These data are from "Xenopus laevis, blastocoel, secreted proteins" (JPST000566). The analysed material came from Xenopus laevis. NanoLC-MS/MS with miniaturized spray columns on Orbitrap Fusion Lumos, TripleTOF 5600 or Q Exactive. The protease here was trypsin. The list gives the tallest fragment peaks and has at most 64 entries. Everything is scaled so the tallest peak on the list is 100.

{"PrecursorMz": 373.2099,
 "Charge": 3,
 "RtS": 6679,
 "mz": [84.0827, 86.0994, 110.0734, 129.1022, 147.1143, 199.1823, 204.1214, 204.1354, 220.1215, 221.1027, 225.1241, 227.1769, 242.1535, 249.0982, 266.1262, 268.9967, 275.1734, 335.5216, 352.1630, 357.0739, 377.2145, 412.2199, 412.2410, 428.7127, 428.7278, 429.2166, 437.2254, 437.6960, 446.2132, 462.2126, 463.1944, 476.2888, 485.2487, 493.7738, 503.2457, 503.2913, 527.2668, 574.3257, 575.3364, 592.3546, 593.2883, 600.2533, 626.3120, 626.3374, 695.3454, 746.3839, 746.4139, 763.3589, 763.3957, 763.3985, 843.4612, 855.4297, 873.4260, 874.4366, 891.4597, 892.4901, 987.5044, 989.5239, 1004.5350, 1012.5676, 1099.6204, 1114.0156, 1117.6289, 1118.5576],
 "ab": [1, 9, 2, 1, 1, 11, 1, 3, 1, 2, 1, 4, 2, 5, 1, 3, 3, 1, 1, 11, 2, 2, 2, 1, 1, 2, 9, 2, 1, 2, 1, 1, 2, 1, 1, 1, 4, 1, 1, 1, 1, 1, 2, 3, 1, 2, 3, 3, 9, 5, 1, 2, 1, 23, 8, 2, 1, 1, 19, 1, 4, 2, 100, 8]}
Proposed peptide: LLQHVDHAGK, 99%
Modifications: none | Chemical formula: C49H80N16O14 | Theoretical neutral mass: 1116.6040 Da | Mass error: +3.5 ppm | Share of listed intensity explained: 73% | Bonds covered: 9 of 9 | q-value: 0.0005 | Observed mass: 1116.608 Da | Stretches of unproven order: none
Identified fragments:
- 147.1143: y1
- 204.1354: y2
- 275.1734: y3
- 412.2199: y4
- 527.2668: y5
- 626.3374: y6
- 763.3957: y7
- 891.4597: y8
- 446.2132: y8^2+
- 1004.5350: y9
- 335.5216: y9^3+
- 227.1769: b2
- 843.4612: b7
- 129.1022: y1-H2O
- 746.3839: y7-NH3
- 873.4260: y8-H2O
- 874.4366: y8-NH3
- 437.2254: y8-H2O^2+
- 987.5044: y9-NH3
- 493.7738: y9-H2O^2+
- 574.3257: b5-NH3
- 86.0994: a1
- 199.1823: a2
- 1117.6289: precursor
- 266.1262: int. HAG
- 352.1630: int. HVD
- 84.0827: immonium K-NH3
- 110.0734: immonium H